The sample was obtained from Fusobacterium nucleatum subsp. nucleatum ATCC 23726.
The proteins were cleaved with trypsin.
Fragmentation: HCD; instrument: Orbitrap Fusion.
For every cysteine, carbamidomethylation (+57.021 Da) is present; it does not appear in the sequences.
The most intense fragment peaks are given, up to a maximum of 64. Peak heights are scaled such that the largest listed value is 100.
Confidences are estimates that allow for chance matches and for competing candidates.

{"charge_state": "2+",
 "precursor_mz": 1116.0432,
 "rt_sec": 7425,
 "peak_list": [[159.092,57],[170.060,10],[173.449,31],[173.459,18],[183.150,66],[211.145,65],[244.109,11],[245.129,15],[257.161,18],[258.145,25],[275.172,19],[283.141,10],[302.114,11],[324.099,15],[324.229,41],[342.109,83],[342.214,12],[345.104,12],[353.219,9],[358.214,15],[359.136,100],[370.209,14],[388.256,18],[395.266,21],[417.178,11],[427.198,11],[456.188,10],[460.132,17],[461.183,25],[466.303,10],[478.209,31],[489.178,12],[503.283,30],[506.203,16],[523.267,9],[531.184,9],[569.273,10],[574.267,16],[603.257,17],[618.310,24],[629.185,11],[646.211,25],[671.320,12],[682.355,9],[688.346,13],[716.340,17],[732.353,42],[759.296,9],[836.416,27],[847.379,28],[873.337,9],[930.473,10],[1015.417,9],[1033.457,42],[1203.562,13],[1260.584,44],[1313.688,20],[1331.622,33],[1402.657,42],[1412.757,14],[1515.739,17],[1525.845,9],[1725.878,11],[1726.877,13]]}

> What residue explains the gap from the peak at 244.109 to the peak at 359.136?
For a gap of 115.027, the match is aspartate (D), with residue mass 115.027.

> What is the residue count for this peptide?
Length: 20 residues.

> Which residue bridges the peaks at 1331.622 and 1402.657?
The step is 71.035; alanine (A) has residue mass 71.037 and matches it.

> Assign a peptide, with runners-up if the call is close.
WGDFPIIAAGGIWDNDDIQK
Estimated confidence: 99%

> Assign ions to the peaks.
W immonium 159.092, int(PI-CO) 183.150, int(PI) 211.145, b2 244.109, int(FP) 245.129, y2-H2O 257.161, y2-NH3 258.145, y2 275.172, int(WD) 302.114, int(PII) 324.229, int(DND) 345.104, int(FPI) 358.214, b3 359.136, y3 388.256, int(PIIA) 395.266, int(GDFP) 417.178, int(DNDD) 460.132, int(PIIAA) 466.303, a4 478.209, y4 503.283, b4 506.203, int(WDND) 531.184, b5 603.257, y5 618.310, a6 688.346, b6 716.340, y6 732.353, y7 847.379, y8 1033.457, y10 1203.562, y11 1260.584, y12 1331.622, y13 1402.657, y14 1515.739, y16 1725.878, y16 M+1 1726.877

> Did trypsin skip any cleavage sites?
Count: 0.

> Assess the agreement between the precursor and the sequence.
Since the calculated m/z is 1116.0420, the error works out to +1.1 ppm.